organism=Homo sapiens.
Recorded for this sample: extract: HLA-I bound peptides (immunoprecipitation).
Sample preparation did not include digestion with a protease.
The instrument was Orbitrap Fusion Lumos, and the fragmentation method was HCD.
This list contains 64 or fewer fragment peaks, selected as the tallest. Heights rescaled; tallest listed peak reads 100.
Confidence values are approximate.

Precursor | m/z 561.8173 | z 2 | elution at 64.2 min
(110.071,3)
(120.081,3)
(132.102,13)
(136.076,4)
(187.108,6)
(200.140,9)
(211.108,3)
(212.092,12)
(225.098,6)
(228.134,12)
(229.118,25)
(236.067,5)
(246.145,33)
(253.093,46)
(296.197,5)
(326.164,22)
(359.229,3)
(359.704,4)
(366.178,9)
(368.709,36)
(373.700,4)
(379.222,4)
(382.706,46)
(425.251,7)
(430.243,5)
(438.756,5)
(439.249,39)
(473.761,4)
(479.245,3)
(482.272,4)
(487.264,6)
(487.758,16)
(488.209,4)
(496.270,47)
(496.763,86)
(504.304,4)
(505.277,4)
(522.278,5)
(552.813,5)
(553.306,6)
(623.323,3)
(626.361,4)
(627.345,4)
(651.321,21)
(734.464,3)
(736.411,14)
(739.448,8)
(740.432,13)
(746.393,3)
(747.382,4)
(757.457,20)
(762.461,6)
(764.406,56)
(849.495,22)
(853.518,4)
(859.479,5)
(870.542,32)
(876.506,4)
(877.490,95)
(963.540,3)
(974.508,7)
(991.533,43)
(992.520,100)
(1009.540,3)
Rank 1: DHIREILNI - 99%
Modifications: none
Elemental formula: C49H83N15O15
Calculated mass: 1121.6193 Da
Precursor mass error: +0.7 ppm
Bond coverage: 8 of 8
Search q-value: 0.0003
Protein match: Complement C2 (C2, P06681)
Species: Homo sapiens
Stretches of unproven order: none
Fragment matches: 132.102 y1; 246.145 y2; 359.229 y3; 757.457 y6; 870.542 y7; 504.304 y8²⁺; 253.093 b2; 366.178 b3; 522.278 b4; 651.321 b5; 326.164 b5²⁺; 764.406 b6; 382.706 b6²⁺; 877.490 b7; 439.249 b7²⁺; 991.533 b8; 496.270 b8²⁺; 228.134 y2-H2O; 229.118 y2-NH3; 739.448 y6-H2O; 740.432 y6-NH3; 853.518 y7-NH3; 746.393 b6-H2O; 747.382 b6-NH3; 373.700 b6-H2O²⁺; 859.479 b7-H2O; 430.243 b7-H2O²⁺; 974.508 b8-NH3; 487.264 b8-H2O²⁺; 487.758 b8-NH3²⁺; 225.098 a2; 623.323 a5; 736.411 a6; 849.495 a7; 963.540 a8; 552.813 precursor-H2O²⁺; 553.306 precursor-NH3²⁺; 110.071 imm. H